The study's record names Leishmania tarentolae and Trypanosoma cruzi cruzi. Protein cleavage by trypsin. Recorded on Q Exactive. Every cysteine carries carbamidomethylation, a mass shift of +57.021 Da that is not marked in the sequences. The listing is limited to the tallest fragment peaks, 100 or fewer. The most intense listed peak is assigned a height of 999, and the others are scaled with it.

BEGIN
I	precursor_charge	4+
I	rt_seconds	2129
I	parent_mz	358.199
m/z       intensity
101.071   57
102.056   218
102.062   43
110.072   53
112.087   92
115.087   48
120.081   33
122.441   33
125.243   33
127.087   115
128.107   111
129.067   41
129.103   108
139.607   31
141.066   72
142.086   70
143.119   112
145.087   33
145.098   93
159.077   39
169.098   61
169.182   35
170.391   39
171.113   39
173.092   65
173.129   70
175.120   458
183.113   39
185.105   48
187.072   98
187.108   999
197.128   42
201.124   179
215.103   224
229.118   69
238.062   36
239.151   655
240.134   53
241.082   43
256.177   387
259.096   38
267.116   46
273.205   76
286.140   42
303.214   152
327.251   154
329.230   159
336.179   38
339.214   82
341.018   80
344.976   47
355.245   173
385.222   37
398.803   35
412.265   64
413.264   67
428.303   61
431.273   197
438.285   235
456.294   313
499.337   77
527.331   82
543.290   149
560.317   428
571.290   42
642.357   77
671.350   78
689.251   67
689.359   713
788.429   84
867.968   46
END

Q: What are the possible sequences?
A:
#1 VRVTADVEEQKR: 0.99

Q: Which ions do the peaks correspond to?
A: 101.07: Q immonium, 102.06: E immonium, 112.09: R-NH3 immonium, 145.10: internal TA-CO, 159.08: internal AD-CO, 173.09: internal TA, 173.13: internal VT-CO, 175.12: y1, 183.11: internal VT-H2O, 187.07: internal AD, 187.11: internal DV-CO, 201.12: internal VT, 215.10: internal DV, 229.12: internal VE, 239.15: b2-NH3, 256.18: b2, 286.14: internal ADV, 303.21: y2, 327.25: a3, 336.18: y5-H2O++, 355.25: b3, 413.26: y3-H2O, 431.27: y3, 438.29: b4-H2O, 456.29: b4, 499.34: a5, 527.33: b5, 543.29: y4-NH3, 560.32: y4, 642.36: b6, 671.35: y5-H2O, 689.36: y5, 788.43: y6

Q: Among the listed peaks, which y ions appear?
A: y1, y2, y3, y4, y5 and y6.

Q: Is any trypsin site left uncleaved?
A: Missed sites: 2, after R2 and K11.

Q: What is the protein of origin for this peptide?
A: Large ribosomal subunit protein bL21m (LtaPh_1407700, A0A640KH80, Leishmania tarentolae), residues 77 to 88 (shared; other genes: 2).

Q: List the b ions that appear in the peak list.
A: b2, b3, b4, b5 and b6.